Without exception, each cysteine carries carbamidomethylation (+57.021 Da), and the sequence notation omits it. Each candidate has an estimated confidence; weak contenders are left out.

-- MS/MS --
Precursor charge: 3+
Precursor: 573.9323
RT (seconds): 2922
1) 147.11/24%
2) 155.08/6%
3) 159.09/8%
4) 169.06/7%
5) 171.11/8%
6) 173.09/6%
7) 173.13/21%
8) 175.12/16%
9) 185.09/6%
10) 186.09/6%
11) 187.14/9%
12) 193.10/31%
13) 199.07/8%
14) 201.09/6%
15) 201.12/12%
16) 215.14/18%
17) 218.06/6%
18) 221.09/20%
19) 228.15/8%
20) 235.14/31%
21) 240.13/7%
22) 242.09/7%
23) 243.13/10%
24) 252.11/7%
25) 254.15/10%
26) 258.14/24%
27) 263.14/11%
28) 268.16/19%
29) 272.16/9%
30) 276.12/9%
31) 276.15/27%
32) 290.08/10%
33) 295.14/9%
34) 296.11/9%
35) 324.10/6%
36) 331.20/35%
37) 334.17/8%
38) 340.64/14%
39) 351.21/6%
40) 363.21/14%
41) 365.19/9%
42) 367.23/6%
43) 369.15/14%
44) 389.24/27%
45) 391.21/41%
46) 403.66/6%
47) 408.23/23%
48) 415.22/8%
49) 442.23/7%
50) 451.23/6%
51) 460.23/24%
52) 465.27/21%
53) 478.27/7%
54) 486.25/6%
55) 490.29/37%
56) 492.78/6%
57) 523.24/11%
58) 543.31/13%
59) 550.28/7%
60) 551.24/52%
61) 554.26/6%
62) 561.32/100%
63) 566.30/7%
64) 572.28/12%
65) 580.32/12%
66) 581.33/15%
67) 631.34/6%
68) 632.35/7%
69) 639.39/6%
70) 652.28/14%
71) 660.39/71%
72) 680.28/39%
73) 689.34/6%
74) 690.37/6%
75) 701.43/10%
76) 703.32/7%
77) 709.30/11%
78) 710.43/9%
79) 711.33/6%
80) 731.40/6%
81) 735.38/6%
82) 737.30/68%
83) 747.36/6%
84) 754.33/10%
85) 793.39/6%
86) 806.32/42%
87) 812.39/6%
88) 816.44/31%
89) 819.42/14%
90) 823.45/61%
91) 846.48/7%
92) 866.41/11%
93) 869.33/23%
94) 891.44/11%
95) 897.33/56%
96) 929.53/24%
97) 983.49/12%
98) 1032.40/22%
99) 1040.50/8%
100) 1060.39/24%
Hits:
  RAYCEGCYVATLEK [99%]
PTMs: only the fixed ones
Error: -0.3 ppm
Intensity explained: 58%
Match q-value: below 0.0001
Source protein: Thyroid receptor-interacting protein 6 (TRIP6, Q15654)
Taxon: Homo sapiens
Order taken from the database: R1-A2
Peak annotations:
147.11: y1
155.08: internal AT-H2O
171.11: internal VA
173.09: internal AT
187.14: internal TL-CO
215.14: internal TL
218.06: internal GC
228.15: b2
235.14: internal YV-CO
243.13: internal LE
258.14: y2-H2O
263.14: internal YV
272.16: y5-H2O(2+)
276.12: b4(2+)
276.15: y2
290.08: internal CE
296.11: internal YC-CO
324.10: internal YC
334.17: internal YVA
340.64: b5(2+)
363.21: a3
369.15: b6(2+)
389.24: y3
391.21: b3
415.22: internal ATLE
490.29: y4
523.24: a4
543.31: y5-H2O
551.24: b4
561.32: y5
660.39: y6
680.28: b5
737.30: b6
823.45: y7
869.33: a7
897.33: b7
983.49: y8
1032.40: a8
1040.50: y9
1060.39: b8

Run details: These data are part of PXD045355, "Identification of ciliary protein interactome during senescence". The sample was prepared from Homo sapiens. Sample details: strain: RPTEC/TERT1; material: renal proximal tubular epithelial cells; genotype: APEX2 only; extract: streptavidin enrichment of biotinylated proteins. Digestion of the proteins employed trypsin. Acquisition instrument: Q Exactive.